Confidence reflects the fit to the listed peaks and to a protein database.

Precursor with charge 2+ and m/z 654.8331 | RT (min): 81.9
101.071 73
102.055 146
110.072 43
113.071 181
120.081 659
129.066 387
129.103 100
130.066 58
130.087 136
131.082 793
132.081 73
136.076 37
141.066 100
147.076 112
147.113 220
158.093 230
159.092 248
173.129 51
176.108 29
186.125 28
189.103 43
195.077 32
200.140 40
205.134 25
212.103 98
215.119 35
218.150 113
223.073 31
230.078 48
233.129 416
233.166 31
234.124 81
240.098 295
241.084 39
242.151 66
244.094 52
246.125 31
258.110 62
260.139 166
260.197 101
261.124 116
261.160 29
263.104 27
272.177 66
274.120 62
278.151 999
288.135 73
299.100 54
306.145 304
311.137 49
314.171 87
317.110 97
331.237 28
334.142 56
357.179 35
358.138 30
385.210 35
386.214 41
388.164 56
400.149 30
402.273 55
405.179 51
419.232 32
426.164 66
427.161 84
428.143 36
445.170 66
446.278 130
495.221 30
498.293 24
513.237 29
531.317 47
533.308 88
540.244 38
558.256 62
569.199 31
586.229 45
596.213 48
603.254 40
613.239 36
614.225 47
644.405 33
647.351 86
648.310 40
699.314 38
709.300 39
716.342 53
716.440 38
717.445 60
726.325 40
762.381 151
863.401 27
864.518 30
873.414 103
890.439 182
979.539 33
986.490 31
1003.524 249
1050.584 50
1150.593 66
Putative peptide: [+57.0215]-TFLQDNSWIK (fair)
Fragment ions:
y1: 147.11
y2: 260.20
y3: 446.28
y4: 533.31
y5: 647.35
y6: 762.38
y7: 890.44
y8: 1003.52
y9: 1150.59
b2: 306.15
b3: 419.23
y1-18: 129.10
y1-17: 130.09
y7-17: 873.41
y8-17: 986.49
b2-18: 288.14
a1: 131.08
a2: 278.15
internal-DN: 230.08
internal-FL-28: 233.17
internal-LQ: 242.15
internal-QD: 244.09
internal-SW-28: 246.13
internal-FL: 261.16
internal-SW: 274.12
internal-DNS-18: 299.10
internal-DNS: 317.11
internal-LQD: 357.18
internal-QDN: 358.14
internal-NSW: 388.16
internal-QDNS: 445.17
immonium Q: 101.07
immonium F: 120.08
immonium W: 159.09

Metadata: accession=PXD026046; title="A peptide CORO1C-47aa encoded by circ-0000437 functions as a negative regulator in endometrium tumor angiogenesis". Origin (species): Homo sapiens. Recorded for this sample: strain: Ishikawa; material: cells; treatment: anti-HA immunoprecipitation. Digestion enzyme: trypsin. Instrument used: LTQ Orbitrap Elite. Fragmentation used: HCD.